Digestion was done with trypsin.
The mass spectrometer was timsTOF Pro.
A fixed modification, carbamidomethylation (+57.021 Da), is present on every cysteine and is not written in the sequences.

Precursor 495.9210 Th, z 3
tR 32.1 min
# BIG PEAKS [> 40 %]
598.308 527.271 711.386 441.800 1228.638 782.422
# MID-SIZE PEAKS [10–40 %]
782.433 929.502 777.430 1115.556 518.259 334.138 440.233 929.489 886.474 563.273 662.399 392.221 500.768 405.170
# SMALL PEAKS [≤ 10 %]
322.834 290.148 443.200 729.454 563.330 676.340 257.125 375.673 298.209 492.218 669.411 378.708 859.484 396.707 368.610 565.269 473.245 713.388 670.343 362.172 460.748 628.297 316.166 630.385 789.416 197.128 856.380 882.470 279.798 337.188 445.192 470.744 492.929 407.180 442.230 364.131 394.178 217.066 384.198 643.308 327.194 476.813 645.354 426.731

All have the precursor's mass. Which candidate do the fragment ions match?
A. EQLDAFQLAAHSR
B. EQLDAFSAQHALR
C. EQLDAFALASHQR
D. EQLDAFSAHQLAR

C fits best. Matched b and y ion counts: 5 for A, 5 for B, 9 for C and 5 for D.

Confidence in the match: 99%
Interpreted peaks: internal AFA = 290.148 | internal DAF = 334.138 | y3 = 440.233 | y9²⁺ = 500.768 | y4 = 527.271 | y5 = 598.308 | y12-NH3²⁺ = 670.343 | y6 = 711.386 | y7 = 782.422 | y8 = 929.489 | y10 = 1115.556 | y11 = 1228.638